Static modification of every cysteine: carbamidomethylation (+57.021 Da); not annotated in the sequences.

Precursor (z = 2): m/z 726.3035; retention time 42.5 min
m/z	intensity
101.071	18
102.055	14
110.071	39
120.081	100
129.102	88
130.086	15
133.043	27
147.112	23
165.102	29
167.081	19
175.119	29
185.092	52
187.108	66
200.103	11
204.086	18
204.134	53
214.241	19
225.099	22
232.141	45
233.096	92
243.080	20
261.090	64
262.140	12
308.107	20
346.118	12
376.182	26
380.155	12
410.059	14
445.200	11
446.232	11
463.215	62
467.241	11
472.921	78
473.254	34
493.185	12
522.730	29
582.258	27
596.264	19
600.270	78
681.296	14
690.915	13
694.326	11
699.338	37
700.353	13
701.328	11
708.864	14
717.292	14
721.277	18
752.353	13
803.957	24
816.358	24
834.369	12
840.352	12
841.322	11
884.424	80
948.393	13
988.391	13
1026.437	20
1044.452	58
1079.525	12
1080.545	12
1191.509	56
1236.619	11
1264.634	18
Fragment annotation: 147.112 -> y1 +K, 204.134 -> y2 +G, 376.182 -> y4 +GN(+0.98), 463.215 -> y5 +S, 600.270 -> y6 +H, 699.338 -> y7 +V, 884.424 -> y9 +GQ, 1044.452 -> y10 +C, 522.730 -> y10++, 1191.509 -> y11 +F, 596.264 -> y11++, 261.090 -> b2 +EM, 129.102 -> y1-H2O, 130.086 -> y1-NH3, 187.108 -> y2-NH3, 445.200 -> y5-H2O, 582.258 -> y6-H2O, 1026.437 -> y10-H2O, 243.080 -> b2-H2O, 102.055 -> a1, 233.096 -> a2, 225.099 -> int(HS), 308.107 -> int(FC), 346.118 -> int(CGQ), 493.185 -> int(FCGQ), 101.071 -> Q immonium, 110.071 -> H immonium, 120.081 -> F immonium, 133.043 -> C(cam) immonium
Peptide: EMFCGQVHSGN(+0.98)GK
How sure: confident
Theoretical neutral mass: 1450.5969 Da
Precursor mass error: -3.1 ppm
Matched intensity: 64%
Measured neutral mass: 1450.592 Da

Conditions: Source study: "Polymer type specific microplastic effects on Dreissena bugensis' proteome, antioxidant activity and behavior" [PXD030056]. Species of origin: Dreissena rostriformis bugensis. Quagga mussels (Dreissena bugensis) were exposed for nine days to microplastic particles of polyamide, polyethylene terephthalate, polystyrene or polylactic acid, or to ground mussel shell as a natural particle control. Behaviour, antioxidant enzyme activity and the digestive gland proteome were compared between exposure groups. Proteolytic enzyme: trypsin. Measurements were performed with Q Exactive HF-X as the instrument.